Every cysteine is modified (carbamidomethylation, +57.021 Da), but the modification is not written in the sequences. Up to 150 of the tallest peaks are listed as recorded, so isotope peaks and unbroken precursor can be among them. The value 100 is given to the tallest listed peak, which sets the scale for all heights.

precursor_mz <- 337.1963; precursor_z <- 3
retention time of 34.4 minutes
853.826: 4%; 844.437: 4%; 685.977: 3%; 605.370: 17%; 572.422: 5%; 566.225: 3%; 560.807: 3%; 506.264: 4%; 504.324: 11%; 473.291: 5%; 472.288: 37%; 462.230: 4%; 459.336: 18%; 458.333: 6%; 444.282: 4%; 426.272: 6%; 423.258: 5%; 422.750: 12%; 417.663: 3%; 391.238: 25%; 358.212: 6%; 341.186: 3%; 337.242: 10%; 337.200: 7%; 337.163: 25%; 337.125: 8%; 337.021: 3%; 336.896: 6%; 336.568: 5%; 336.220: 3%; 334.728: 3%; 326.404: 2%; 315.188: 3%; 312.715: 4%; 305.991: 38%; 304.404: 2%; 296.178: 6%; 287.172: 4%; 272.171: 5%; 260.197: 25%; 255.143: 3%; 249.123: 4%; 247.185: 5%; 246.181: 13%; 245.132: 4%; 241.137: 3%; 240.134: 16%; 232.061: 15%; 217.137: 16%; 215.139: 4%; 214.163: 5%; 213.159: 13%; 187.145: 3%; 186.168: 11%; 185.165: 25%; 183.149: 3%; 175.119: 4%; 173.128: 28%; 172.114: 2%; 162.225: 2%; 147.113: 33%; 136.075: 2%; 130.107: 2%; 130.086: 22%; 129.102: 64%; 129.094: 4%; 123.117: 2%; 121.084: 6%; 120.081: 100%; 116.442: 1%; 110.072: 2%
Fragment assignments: y1 147.11, y2 260.20, y3 391.24, y4 504.32, y5 605.37, b4 506.26, y1-H2O 129.10, y1-NH3 130.09, y7-H2O^2 422.75, a2 249.12, imm(F) 120.08, imm(F) isotope 121.08, y1-H2O isotope 130.11
Candidate peptides:
1. FEKTIMLK [99%]
Calculated mass: 1008.5678 Da
Matched intensity: 42%
Cleavages seen: 5 of 7
Taxon: Homo sapiens
Precursor neutral mass: 1008.567 Da
Residues whose order the peaks leave open: F1-K3

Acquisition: Source organism: Homo sapiens. Digestion was done with trypsin. How were the ions fragmented? By HCD.